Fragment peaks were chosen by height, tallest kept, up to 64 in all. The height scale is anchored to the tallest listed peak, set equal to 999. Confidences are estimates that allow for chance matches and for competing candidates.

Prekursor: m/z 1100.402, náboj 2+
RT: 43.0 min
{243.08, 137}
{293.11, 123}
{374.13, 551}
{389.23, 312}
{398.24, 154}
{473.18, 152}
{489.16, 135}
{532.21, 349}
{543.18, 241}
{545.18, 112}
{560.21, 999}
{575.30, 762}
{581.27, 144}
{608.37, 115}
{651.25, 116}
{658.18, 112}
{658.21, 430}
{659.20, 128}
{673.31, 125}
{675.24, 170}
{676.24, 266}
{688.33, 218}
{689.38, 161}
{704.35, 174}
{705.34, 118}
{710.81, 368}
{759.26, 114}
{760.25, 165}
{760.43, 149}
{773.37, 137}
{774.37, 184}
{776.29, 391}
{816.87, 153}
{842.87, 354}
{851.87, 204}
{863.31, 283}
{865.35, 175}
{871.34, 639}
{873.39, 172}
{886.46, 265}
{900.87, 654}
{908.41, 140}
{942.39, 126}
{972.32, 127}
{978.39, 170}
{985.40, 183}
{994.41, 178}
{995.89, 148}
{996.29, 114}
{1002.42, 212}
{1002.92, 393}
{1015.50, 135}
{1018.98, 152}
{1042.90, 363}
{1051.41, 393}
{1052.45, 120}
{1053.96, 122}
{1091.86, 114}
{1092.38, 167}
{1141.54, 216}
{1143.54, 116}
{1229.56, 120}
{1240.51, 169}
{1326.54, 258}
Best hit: DSGNWDTSGS[+79.9663]ELS[+79.9663]EGELEK
Conf.: low
Other contenders: DSGNWDTS[+79.9663]GSELS[+79.9663]EGELEK (low)
Organism: Homo sapiens
Assigned peaks (top candidate):
389.23  y3
575.30  y5
704.35  y6
871.34  y7
1042.90  y18++
374.13  b4
560.21  b5
675.24  b6
776.29  b7
863.31  b8
773.37  y7-H3PO4
886.46  y8-H3PO4
1015.50  y9-H3PO4
1326.54  y12-H3PO4
543.18  b5-NH3
658.21  b6-NH3
759.26  b7-NH3
532.21  a5
1051.41  p-H3PO4++
473.18  GNWD internal

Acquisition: The analysed material came from Homo sapiens. The proteins were cleaved with trypsin. The mass spectrometer was autoflex.